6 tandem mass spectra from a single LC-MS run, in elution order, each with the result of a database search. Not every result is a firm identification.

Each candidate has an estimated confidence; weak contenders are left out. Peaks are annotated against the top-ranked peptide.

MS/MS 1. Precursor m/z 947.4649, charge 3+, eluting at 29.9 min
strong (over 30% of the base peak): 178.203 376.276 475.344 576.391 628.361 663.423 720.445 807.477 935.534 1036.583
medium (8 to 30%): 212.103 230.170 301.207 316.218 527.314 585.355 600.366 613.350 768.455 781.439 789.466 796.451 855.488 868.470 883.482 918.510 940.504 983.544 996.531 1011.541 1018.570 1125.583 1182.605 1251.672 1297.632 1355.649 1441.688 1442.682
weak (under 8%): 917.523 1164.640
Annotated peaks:
ion	m/z
y1 +K[+229.1629]	376.276
y2 +V	475.344
y3 +T	576.391
y4 +S	663.423
y5 +G	720.445
y6 +S	807.477
y7 +Q	935.534
y8 +T	1036.583
y9 +Q	1164.640
y10 +S	1251.672
b1 +[+229.1629]-A	301.207
b4 +PNT	613.350
b6 +PA	781.439
b7 +S	868.470
b9 +GA	996.531
y6-H2O	789.466
y7-H2O	917.523
y7-NH3	918.510
y8-H2O	1018.570
a4	585.355
int. PN	212.103
whole tag	230.170
Assignment: [+229.1629]-APNTPASGANGDGSM[+31.9898]SQTQSGSTVK[+229.1629], probability 80%

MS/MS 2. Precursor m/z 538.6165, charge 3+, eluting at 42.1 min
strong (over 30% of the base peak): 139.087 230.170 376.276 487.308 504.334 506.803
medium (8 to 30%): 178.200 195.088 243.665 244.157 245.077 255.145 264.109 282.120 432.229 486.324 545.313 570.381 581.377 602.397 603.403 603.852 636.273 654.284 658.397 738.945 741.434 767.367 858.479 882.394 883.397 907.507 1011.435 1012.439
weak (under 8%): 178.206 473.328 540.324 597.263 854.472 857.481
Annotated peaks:
ion	m/z
y1 +K[+229.1629]	376.276
y2 +Q	504.334
y3 +V	603.403
b2 +GH	195.088
b3 +S	282.120
b6 +LSD	597.263
b7 +G	654.284
b8 +L	767.367
b9 +D	882.394
b10 +E	1011.435
y2-H2O	486.324
y2-NH3	487.308
y2-NH3++	244.157
b3-H2O	264.109
b7-H2O	636.273
int. DE	245.077
whole tag	230.170
Assignment: GHSLSDGLDEVQK[+229.1629], probability 99%

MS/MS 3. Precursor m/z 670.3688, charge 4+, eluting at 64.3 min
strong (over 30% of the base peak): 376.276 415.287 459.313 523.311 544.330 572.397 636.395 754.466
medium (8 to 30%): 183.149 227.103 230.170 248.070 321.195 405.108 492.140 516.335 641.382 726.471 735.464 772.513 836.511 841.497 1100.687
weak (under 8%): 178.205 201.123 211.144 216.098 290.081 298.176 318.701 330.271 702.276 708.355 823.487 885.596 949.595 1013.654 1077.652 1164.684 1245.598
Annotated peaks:
ion	m/z
y1 +K[+229.1629]	376.276
y2 +M[+15.9949]	523.311
y3 +L	636.395
y3++	318.701
y4 +V	735.464
y5 +T	836.511
y6 +L	949.595
y8 +GA	1077.652
y9 +S	1164.684
b2 +K[+229.1629]G	415.287
b3 +E	544.330
b4 +P	641.382
b4++	321.195
b5 +I	754.466
b6 +S	841.497
b9 +C[+57.0215]ED	1245.598
b11++ +LG	708.355
y2-CH4SO	459.313
y3-CH4SO	572.397
y5-CH4SO	772.513
y6-CH4SO	885.596
y8-CH4SO	1013.654
y9-CH4SO	1100.687
b6-H2O	823.487
a1	330.271
a3	516.335
a5	726.471
int. PI-CO	183.149
int. IS	201.123
int. PI	211.144
int. SGA	216.098
int. EP	227.103
int. SC[+57.0215]	248.070
int. C[+57.0215]E	290.081
int. PIS	298.176
int. C[+57.0215]ED	405.108
int. SC[+57.0215]ED	492.140
int. PISC[+57.0215]ED	702.276
whole tag	230.170
Assignment: K[+229.1629]GEPISC[+57.0215]EDLGVSGALTVLM[+15.9949]K[+229.1629], probability 95%

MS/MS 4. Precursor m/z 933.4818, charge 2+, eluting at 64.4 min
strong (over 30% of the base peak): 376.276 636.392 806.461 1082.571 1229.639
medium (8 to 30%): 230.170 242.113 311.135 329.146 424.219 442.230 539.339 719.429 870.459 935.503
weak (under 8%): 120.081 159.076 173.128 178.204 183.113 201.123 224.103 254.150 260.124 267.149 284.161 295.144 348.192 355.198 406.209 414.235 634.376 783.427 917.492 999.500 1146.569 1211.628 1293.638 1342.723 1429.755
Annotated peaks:
ion	m/z
y1 +K[+229.1629]	376.276
y2 +Y	539.339
y3 +P	636.392
y4 +M[+15.9949]	783.427
y5 +S	870.459
y6 +E	999.500
y7 +F	1146.569
y8 +F	1293.638
b2 +IS	201.123
y4-CH4SO	719.429
y5-CH4SO	806.461
y6-CH4SO	935.503
y7-CH4SO	1082.571
y8-CH4SO	1229.639
y9-CH4SO	1342.723
y10-CH4SO	1429.755
b2-H2O	183.113
b3-H2O	254.150
b4-H2O	355.198
b5-H2O	442.230
a2	173.128
int. SA	159.076
int. SAT-H2O	242.113
int. SAT	260.124
int. FF-CO	267.149
int. FF	295.144
int. SIF	348.192
imm(F)	120.081
whole tag	230.170
Assignment: ISATSIFFESM[+15.9949]PYK[+229.1629], probability 99%

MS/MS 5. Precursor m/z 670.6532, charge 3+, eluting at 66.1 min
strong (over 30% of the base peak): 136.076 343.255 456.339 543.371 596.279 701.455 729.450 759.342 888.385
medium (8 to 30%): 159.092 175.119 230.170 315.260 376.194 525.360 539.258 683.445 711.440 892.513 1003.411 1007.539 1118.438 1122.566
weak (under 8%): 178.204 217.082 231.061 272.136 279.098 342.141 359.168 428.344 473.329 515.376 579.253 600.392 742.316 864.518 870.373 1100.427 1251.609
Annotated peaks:
ion	m/z
y1 +R	175.119
y3 +SN	376.194
y4 +Y	539.258
y5 +G	596.279
y6 +Y	759.342
y7 +E	888.385
y8 +N[+0.9840]	1003.411
y9 +D	1118.438
b1 +[+229.1629]-L	343.255
b2 +I	456.339
b3 +S	543.371
b4 +W	729.450
b5 +Y	892.513
b6 +D	1007.539
b7 +N[+0.9840]	1122.566
b8 +E	1251.609
y2-NH3	272.136
y3-NH3	359.168
y5-NH3	579.253
y6-NH3	742.316
y7-H2O	870.373
y9-H2O	1100.427
b3-H2O	525.360
b4-H2O	711.440
a1	315.260
a2	428.344
a3	515.376
a4	701.455
a5	864.518
int. DN[+0.9840]	231.061
int. YD	279.098
imm(Y)	136.076
imm(W)	159.092
whole tag	230.170
Assignment: [+229.1629]-LISWYDN[+0.9840]EYGYSNR, probability 99%

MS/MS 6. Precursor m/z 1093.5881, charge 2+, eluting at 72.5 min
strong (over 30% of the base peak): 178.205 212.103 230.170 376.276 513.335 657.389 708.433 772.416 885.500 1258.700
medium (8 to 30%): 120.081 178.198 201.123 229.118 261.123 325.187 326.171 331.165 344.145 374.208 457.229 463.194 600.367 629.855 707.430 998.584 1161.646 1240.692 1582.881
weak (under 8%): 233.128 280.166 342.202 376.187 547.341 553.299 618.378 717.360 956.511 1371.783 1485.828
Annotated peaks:
ion	m/z
y1 +K[+229.1629]	376.276
y2 +H	513.335
y3 +S	600.367
y4 +G	657.389
y5 +D	772.416
y6 +I	885.500
y7 +L	998.584
y8 +Y	1161.646
y9 +P	1258.700
y9++	629.855
y10 +L	1371.783
y11 +N	1485.828
y12 +P	1582.881
b2 +LD	229.118
b3 +L	342.202
b4 +D	457.229
y9-H2O	1240.692
a2	201.123
int. PN	212.103
int. PY-CO	233.128
int. PY	261.123
int. PNL	325.187
int. DLD	344.145
int. LPY	374.208
int. LDF	376.187
imm(F)	120.081
whole tag	230.170
Assignment: LDLDFPNLPYLIDGSHK[+229.1629], probability 99%

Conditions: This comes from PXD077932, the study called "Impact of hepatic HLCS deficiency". The sample originates from Mus musculus. Recorded for this sample: run type: fraction series; material: liver; genotype: Hlcs floxed; time: 24 h fasted; tmt mix: eGFP-injected control and iCre-injected Hlcs liver knockout; fraction: 5. Protease for the digest: trypsin. Acquisition: HCD on Orbitrap Fusion Lumos.